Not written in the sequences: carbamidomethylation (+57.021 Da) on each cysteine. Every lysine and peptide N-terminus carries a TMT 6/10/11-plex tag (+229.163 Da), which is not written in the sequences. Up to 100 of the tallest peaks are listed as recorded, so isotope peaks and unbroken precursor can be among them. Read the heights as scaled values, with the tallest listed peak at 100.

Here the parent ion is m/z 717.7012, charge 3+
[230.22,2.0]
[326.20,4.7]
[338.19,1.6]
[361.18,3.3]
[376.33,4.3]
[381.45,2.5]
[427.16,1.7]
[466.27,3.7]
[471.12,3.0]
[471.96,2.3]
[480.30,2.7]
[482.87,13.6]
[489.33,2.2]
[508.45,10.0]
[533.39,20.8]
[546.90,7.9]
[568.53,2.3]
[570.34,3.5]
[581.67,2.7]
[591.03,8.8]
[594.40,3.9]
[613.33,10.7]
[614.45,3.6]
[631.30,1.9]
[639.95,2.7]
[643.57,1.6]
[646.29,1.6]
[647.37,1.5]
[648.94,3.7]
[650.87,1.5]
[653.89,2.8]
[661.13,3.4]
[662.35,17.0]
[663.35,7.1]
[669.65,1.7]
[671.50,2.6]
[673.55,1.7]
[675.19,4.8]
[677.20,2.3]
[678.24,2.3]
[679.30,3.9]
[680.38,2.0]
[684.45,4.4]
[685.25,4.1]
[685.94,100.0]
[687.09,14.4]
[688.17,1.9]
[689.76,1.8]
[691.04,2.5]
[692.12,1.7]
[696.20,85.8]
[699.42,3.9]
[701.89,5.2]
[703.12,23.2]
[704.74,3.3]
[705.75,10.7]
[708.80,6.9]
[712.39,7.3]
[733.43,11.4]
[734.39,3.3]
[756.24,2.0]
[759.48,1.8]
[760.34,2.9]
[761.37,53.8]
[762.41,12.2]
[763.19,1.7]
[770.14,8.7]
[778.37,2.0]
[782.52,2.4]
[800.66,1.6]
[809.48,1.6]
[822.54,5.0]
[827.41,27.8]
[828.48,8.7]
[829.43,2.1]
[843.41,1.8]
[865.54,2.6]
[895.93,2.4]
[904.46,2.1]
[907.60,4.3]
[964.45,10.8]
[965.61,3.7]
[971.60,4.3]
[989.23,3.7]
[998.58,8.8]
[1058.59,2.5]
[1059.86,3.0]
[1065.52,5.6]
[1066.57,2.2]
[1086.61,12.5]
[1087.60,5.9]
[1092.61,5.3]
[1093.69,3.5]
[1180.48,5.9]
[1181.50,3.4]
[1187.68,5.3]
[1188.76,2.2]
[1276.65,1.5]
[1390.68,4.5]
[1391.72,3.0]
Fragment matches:
- 338.19: y2
- 361.18: b1
- 466.27: y3
- 480.30: a2
- 482.87: y7^2
- 508.45: b2
- 533.39: y8^2
- 591.03: y9^2
- 594.40: b9^2
- 613.33: y4
- 614.45: y4 13C
- 662.35: b4
- 663.35: b4 13C
- 696.20: y11^2
- 712.39: y5
- 733.43: a5
- 761.37: b5
- 762.41: b5 13C
- 770.14: b12^2
- 822.54: y14^2
- 827.41: y6
- 828.48: y6 13C
- 895.93: y15^2
- 907.60: b14^2
- 964.45: y7
- 965.61: y7 13C
- 971.60: b7
- 1065.52: y8
- 1066.57: y8 13C
- 1086.61: b8
- 1087.60: b8 13C
- 1180.48: y9
- 1181.50: y9 13C
- 1187.68: b9
- 1188.76: b9 13C
- 1390.68: y11
- 1391.72: y11 13C
Candidate: MFPGVPLDTHDVFQYR, probability 0.99
Modifications: only the fixed ones
Elemental formula: C97[13C]4H148N23[15N]O26S
Calculated mass: 2150.0822 Da
Explained intensity: 56%
Bonds covered: 12 of 15
Source protein: Matrix metalloproteinase-9 (MMP9, P14780)
Residues: 653-668
Measured neutral mass: 2150.082 Da
Residues the ladder does not order: P3-G4, P6-L7, Y15-R16

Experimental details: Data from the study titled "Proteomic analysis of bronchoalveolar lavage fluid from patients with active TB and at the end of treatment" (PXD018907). The origin of the sample is Homo sapiens. Conditions of this sample: material: bronchoalveolar lavage fluid supernatant; mixed groups: active TB pretreatment and end of treatment in one TMT set; extract: albumin and IgG depleted, C18 StageTip fractionated peptides; fraction: fraction 8. Enzymatic digestion was performed using trypsin. Which instrument and fragmentation? Orbitrap Fusion Lumos and CID. Fragment tolerance: 0.5 m/z.